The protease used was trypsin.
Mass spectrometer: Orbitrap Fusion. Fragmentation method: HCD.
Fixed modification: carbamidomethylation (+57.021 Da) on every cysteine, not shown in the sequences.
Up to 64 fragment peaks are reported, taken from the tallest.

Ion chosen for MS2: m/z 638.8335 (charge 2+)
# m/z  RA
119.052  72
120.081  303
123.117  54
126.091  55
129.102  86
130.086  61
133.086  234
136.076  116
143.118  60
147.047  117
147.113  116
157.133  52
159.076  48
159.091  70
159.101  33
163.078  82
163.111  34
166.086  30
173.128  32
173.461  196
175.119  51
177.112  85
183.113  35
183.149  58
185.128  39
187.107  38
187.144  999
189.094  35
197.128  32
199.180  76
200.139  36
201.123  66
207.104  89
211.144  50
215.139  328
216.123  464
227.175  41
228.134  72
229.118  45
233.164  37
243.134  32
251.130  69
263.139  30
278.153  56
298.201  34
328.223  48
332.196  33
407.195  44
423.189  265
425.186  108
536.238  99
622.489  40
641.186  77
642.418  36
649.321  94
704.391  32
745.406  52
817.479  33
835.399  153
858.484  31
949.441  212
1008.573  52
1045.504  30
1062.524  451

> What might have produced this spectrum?
TILNWLEEMK (confidence 0.99)

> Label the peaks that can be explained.
* 147.113 = y1
* 278.153 = y2
* 407.195 = y3
* 536.238 = y4
* 649.321 = y5
* 835.399 = y6
* 949.441 = y7
* 1062.524 = y8
* 215.139 = b2
* 328.223 = b3
* 129.102 = y1-H2O
* 130.086 = y1-NH3
* 1045.504 = y8-NH3
* 197.128 = b2-H2O
* 187.144 = a2
* 199.180 = internal IL-CO
* 200.139 = internal LN-CO
* 227.175 = internal IL
* 228.134 = internal LN
* 243.134 = internal LE
* 159.091 = imm(W)

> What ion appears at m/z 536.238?
m/z 536.238 is labelled y4, which refers to the last 4 residues (EEMK), charge 1+.

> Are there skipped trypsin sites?
It has none.

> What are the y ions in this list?
y1, y2, y3, y4, y5, y6, y7 and y8.